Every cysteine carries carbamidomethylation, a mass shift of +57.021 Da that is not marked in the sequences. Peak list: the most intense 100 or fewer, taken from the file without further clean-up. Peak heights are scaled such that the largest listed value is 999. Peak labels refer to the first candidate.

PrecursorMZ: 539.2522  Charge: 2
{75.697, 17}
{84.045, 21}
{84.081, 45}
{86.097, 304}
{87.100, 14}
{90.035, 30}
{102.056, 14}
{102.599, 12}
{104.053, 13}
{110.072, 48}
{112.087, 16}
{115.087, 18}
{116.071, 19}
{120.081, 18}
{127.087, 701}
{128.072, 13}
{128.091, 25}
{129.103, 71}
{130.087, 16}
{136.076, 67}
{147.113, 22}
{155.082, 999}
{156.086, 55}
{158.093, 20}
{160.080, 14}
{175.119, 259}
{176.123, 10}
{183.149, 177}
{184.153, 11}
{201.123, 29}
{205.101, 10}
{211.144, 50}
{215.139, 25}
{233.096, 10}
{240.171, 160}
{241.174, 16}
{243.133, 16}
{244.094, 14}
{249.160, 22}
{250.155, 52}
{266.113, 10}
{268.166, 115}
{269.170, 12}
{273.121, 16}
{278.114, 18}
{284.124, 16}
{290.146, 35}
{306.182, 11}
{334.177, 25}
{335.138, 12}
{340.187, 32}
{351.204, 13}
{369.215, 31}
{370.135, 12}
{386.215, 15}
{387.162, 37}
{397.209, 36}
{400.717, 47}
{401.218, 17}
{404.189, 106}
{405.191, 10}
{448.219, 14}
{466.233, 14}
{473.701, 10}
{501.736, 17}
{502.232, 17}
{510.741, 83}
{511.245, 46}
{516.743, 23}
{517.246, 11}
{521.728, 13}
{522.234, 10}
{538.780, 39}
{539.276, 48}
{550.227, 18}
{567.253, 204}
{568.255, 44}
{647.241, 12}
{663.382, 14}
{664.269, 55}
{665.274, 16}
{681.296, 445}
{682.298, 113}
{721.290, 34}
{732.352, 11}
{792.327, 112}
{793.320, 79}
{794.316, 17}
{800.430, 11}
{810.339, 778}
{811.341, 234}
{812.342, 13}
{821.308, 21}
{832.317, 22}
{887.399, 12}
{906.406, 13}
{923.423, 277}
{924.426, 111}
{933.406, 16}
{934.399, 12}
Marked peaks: {"84.045": "imm(E-H2O)", "86.097": "imm(L/I)", "87.100": "imm(L/I) iso1", "102.056": "imm(E)", "112.087": "imm(R-NH3)", "127.087": "a2", "128.091": "a2 iso1", "136.076": "imm(Y)", "155.082": "b2", "156.086": "b2 iso1", "158.093": "y1-NH3", "175.119": "y1", "176.123": "y1 iso1", "183.149": "internal PI-CO", "184.153": "internal PI-CO iso1", "211.144": "internal PI", "215.139": "internal IE-CO", "240.171": "a3", "241.174": "a3 iso1", "243.133": "internal IE", "244.094": "internal EN", "250.155": "b3-H2O", "268.166": "b3", "269.170": "b3 iso1", "273.121": "y2-NH3", "278.114": "internal NY", "290.146": "y2", "340.187": "internal PIE", "369.215": "a4", "387.162": "y3-NH3", "397.209": "b4", "404.189": "y3", "405.191": "y3 iso1", "501.736": "y8-H2O²⁺", "502.232": "y8-NH3²⁺", "510.741": "y8²⁺", "511.245": "y8²⁺ iso1", "550.227": "y4-NH3", "567.253": "y4", "568.255": "y4 iso1", "664.269": "y5-NH3", "665.274": "y5-NH3 iso1", "681.296": "y5", "682.298": "y5 iso1", "792.327": "y6-H2O", "810.339": "y6", "811.341": "y6 iso1", "812.342": "y6 iso2", "923.423": "y7", "924.426": "y7 iso1"}
Likeliest peptide: GPIENYNDR
Probability correct: 99%
PTMs: none
Calculated mass: 1076.4887 Da
Precursor mass error: +1.1 ppm
Backbone bonds with an ion: 8 of 8
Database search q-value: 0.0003
Source protein: Beta-galactosidase (PBR_1723, D8DW02)
Residues: 927-935
Measured neutral mass: 1076.490 Da
Order taken from the database: none

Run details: The specimen is from Segatella baroniae B14. The sample: strain: B14; material: cells; medium: M2-B. Digestion protease: trypsin. MS instrument: Q Exactive HF | fragmentation: HCD.